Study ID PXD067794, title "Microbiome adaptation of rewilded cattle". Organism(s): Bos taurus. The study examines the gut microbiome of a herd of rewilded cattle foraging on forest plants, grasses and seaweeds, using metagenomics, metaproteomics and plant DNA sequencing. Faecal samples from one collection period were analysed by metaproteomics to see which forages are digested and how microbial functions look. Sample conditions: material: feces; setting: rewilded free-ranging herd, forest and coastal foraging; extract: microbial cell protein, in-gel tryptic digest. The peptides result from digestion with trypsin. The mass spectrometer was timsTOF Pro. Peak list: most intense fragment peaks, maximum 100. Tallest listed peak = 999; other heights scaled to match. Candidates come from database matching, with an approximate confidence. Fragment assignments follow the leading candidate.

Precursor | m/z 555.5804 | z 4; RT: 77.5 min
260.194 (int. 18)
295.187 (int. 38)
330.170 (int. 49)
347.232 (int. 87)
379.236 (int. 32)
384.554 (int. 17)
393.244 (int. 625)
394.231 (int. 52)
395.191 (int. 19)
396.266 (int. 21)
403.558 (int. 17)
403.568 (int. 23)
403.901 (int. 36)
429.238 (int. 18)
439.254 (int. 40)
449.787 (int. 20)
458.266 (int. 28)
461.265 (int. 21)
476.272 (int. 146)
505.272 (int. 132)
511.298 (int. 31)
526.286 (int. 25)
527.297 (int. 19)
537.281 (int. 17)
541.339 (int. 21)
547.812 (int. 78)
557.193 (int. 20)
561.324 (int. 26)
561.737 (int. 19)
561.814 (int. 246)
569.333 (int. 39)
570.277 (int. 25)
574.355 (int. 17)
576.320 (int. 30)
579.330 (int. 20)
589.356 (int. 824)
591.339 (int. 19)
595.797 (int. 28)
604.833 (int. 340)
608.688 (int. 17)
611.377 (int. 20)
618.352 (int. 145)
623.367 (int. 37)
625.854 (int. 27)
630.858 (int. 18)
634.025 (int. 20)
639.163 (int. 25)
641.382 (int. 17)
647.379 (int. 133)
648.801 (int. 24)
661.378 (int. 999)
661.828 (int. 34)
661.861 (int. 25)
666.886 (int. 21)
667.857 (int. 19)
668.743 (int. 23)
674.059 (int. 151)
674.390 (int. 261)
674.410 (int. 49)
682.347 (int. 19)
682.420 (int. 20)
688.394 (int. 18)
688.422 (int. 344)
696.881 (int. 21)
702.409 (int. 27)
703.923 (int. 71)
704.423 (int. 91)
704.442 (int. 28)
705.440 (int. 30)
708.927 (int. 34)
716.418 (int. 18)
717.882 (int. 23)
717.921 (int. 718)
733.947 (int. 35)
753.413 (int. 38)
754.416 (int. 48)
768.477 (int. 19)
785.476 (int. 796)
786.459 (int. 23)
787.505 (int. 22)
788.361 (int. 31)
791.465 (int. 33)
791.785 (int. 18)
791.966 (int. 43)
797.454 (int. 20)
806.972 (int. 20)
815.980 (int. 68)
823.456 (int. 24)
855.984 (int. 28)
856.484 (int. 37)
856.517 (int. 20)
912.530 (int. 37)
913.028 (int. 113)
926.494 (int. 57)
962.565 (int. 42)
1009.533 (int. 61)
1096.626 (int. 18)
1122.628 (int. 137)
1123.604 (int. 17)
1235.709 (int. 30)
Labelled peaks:
| m/z | ion |
|---|---|
| 260.194 | y2 |
| 295.187 | y5(2+) |
| 347.232 | y3 |
| 379.236 | b4-NH3 |
| 384.554 | b10(3+) |
| 393.244 | y7(2+) |
| 396.266 | b4 |
| 403.558 | b11(3+) |
| 439.254 | int PVLE |
| 449.787 | y8(2+) |
| 458.266 | y4-H2O |
| 476.272 | y4 |
| 511.298 | b14(3+) |
| 526.286 | int PVLES |
| 576.320 | b10(2+) |
| 589.356 | y5 |
| 604.833 | b11(2+) |
| 608.688 | y16(3+) |
| 661.378 | b12(2+) |
| 674.059 | y18(3+) |
| 674.390 | y18(3+)+i |
| 688.422 | y6 |
| 708.927 | b13-H2O(2+) |
| 717.921 | b13(2+) |
| 733.947 | y13(2+) |
| 753.413 | b7 |
| 785.476 | y7 |
| 791.465 | y14(2+) |
| 791.966 | y14(2+)+i |
| 806.972 | b15-H2O(2+) |
| 815.980 | b15(2+) |
| 855.984 | y15(2+) |
| 856.484 | y15(2+)+i |
| 912.530 | y16(2+) |
ID: AKPVLEDLRQ[+0.9840]GLLPVLESLK [95%]
Calculated mass: 2218.2937 Da
Precursor error: -0.5 ppm
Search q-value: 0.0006
Organism: Bos taurus
Precursor neutral mass: 2218.292 Da
Order taken from the database: A1-K2, P3-V4, L8-Q10, L19-K20